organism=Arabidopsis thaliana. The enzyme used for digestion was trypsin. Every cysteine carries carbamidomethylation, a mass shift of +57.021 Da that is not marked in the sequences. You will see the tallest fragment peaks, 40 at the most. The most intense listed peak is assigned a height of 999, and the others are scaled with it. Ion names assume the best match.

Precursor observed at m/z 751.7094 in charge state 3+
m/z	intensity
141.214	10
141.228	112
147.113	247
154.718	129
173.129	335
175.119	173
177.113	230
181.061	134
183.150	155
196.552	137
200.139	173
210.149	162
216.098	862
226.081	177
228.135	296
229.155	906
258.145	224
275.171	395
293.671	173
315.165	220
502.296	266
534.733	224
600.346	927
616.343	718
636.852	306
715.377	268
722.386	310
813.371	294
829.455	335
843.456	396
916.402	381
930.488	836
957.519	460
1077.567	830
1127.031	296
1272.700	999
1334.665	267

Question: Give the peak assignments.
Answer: 147.113 = y1, 275.171 = y2, 502.296 = y4, 616.343 = y5, 843.456 = y7, 930.488 = y8, 1077.567 = y9, 216.098 = b2, 315.165 = b3, 916.402 = b9, 258.145 = y2-NH3, 200.139 = internal-QV-CO, 228.135 = internal-QV

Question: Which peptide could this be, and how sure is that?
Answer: SQVANEADTLFFSNLNNIQK - 99%

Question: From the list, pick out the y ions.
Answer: y1, y2, y4, y5, y7, y8 and y9.

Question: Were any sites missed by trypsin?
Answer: Missed cleavages: none.

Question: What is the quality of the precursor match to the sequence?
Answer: The error is -0.4 ppm relative to the theoretical m/z of 751.7097.

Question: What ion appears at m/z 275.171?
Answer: m/z 275.171 is y2: the last 2 residues (QK), charge 1+.